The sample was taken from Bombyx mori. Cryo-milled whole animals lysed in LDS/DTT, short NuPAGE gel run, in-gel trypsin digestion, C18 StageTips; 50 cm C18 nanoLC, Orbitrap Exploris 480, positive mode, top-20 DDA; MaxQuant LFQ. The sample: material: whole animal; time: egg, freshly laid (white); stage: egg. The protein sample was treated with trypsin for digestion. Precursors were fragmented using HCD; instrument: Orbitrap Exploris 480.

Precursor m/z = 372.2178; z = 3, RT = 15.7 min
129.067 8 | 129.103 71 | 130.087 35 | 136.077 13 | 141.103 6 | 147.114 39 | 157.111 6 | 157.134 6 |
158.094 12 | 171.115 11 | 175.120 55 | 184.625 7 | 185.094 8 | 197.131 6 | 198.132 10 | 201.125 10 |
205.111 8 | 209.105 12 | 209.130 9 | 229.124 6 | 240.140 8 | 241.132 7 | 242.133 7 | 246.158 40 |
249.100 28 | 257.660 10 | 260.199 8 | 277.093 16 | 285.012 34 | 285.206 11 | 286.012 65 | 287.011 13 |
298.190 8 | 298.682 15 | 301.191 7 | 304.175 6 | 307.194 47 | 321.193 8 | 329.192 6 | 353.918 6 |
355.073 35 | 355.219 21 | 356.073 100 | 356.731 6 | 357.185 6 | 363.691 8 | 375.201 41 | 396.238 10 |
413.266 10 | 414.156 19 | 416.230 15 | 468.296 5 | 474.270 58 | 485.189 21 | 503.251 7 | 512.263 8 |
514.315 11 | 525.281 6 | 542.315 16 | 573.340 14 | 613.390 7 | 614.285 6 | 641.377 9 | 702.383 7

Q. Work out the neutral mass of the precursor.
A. 1113.632 Da, the result of (m/z minus 1.00728) times 3.

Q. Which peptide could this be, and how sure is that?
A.
* RKQEVVEAR	high, 99%

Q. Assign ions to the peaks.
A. y1-H2O 157.111, y1-NH3 158.094, y1 175.120, b3-H2O(2+) 198.132, y4-NH3(2+) 229.124, y2 246.158, b2 285.206, b5(2+) 321.193, y3 375.201, b3-NH3 396.238, b3 413.266, y4 474.270, b4-NH3 525.281, y5 573.340, b5 641.377, y6 702.383